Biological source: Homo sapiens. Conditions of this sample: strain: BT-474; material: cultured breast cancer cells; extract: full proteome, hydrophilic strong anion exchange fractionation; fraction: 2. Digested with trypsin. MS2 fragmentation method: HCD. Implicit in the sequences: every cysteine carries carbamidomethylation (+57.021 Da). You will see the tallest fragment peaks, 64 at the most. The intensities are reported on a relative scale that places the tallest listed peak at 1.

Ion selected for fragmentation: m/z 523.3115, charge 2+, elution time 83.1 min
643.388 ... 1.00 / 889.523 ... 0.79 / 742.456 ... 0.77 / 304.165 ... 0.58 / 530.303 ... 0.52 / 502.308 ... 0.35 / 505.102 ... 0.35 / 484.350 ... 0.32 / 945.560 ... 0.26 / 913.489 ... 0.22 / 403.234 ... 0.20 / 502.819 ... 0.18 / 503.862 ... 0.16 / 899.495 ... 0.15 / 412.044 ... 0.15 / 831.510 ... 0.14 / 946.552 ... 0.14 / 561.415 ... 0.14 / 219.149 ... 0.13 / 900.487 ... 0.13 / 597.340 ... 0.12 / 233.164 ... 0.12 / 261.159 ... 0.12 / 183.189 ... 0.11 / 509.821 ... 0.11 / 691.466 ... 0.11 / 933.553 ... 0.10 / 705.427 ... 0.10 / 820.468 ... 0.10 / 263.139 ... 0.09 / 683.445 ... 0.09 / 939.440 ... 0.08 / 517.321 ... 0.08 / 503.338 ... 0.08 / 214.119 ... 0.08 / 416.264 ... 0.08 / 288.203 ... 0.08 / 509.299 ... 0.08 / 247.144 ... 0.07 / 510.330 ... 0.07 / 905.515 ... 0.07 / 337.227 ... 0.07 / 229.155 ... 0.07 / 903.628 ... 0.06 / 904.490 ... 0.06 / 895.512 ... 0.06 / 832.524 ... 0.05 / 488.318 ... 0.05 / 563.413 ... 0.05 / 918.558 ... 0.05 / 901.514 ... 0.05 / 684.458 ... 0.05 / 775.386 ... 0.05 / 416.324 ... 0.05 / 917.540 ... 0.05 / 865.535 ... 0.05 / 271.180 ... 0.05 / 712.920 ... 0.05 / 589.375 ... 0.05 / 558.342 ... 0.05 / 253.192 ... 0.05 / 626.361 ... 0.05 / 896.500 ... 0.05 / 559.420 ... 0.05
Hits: {"(+43.01)-IFVLNQLR": "almost certain, 99%"}
Matched intensity: 43%; Bonds covered: 6 of 7; Protein match: eIF-2-alpha kinase GCN2 (EIF2AK4, Q9P2K8); Protein's organism: Homo sapiens; Neutral mass: 1044.608 Da; Order not fixed by the main ion series: L7-R8
Annotated peaks:
643.388 ... 1.00 (y5) / 889.523 ... 0.79 (y7) / 742.456 ... 0.77 (y6) / 304.165 ... 0.58 (b2) / 530.303 ... 0.52 (y4) / 502.308 ... 0.35 (n/a) / 505.102 ... 0.35 (n/a) / 484.350 ... 0.32 (n/a) / 945.560 ... 0.26 (n/a) / 913.489 ... 0.22 (n/a) / 403.234 ... 0.20 (b3) / 502.819 ... 0.18 (n/a) / 503.862 ... 0.16 (n/a) / 899.495 ... 0.15 (n/a) / 412.044 ... 0.15 (n/a) / 831.510 ... 0.14 (n/a) / 946.552 ... 0.14 (n/a) / 561.415 ... 0.14 (n/a) / 219.149 ... 0.13 (int(FV-CO)) / 900.487 ... 0.13 (n/a) / 597.340 ... 0.12 (n/a) / 233.164 ... 0.12 (n/a) / 261.159 ... 0.12 (n/a) / 183.189 ... 0.11 (n/a) / 509.821 ... 0.11 (n/a) / 691.466 ... 0.11 (n/a) / 933.553 ... 0.10 (n/a) / 705.427 ... 0.10 (n/a) / 820.468 ... 0.10 (n/a) / 263.139 ... 0.09 (n/a) / 683.445 ... 0.09 (n/a) / 939.440 ... 0.08 (n/a) / 517.321 ... 0.08 (n/a) / 503.338 ... 0.08 (n/a) / 214.119 ... 0.08 (n/a) / 416.264 ... 0.08 (y3) / 288.203 ... 0.08 (y2) / 509.299 ... 0.08 (n/a) / 247.144 ... 0.07 (int(FV)) / 510.330 ... 0.07 (n/a) / 905.515 ... 0.07 (n/a) / 337.227 ... 0.07 (n/a) / 229.155 ... 0.07 (n/a) / 903.628 ... 0.06 (n/a) / 904.490 ... 0.06 (n/a) / 895.512 ... 0.06 (n/a) / 832.524 ... 0.05 (n/a) / 488.318 ... 0.05 (n/a) / 563.413 ... 0.05 (n/a) / 918.558 ... 0.05 (n/a) / 901.514 ... 0.05 (n/a) / 684.458 ... 0.05 (n/a) / 775.386 ... 0.05 (n/a) / 416.324 ... 0.05 (n/a) / 917.540 ... 0.05 (n/a) / 865.535 ... 0.05 (n/a) / 271.180 ... 0.05 (n/a) / 712.920 ... 0.05 (n/a) / 589.375 ... 0.05 (n/a) / 558.342 ... 0.05 (n/a) / 253.192 ... 0.05 (n/a) / 626.361 ... 0.05 (y5-NH3) / 896.500 ... 0.05 (n/a) / 559.420 ... 0.05 (n/a)